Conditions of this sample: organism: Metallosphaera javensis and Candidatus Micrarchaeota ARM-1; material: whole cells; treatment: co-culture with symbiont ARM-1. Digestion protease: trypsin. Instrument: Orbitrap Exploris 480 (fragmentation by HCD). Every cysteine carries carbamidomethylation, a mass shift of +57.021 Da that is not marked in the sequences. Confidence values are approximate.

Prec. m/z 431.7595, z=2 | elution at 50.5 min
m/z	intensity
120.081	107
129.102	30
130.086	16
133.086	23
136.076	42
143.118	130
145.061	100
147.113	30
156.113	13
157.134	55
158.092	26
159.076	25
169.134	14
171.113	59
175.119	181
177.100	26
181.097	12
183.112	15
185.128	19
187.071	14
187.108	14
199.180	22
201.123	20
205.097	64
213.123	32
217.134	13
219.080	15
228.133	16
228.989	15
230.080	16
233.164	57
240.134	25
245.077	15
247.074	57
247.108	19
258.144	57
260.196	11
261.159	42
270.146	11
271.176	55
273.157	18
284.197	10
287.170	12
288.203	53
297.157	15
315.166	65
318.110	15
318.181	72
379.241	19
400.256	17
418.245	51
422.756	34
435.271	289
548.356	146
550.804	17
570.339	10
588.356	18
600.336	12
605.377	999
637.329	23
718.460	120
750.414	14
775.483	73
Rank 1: SGLGIFIR (confidence 99%)
Molecular formula: C40H67N11O10 | Calculated mass: 861.5072 Da | Mass error: -3.2 ppm | Cleavages seen: 7 of 7 | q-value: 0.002 | Order not fixed by the main ion series: none
Peak labels: 175.119: y1 | 288.203: y2 | 435.271: y3 | 548.356: y4 | 605.377: y5 | 718.460: y6 | 775.483: y7 | 145.061: b2 | 258.144: b3 | 315.166: b4 | 158.092: y1-NH3 | 271.176: y2-NH3 | 418.245: y3-NH3 | 588.356: y5-NH3 | 240.134: b3-H2O | 297.157: b4-H2O | 287.170: a4 | 422.756: p-H2O^2+ | 143.118: internal GL-CO | 171.113: internal GL | 228.133: internal GLG | 233.164: internal IF-CO | 261.159: internal IF | 284.197: internal LGI | 318.181: internal GIF | 120.081: imm. F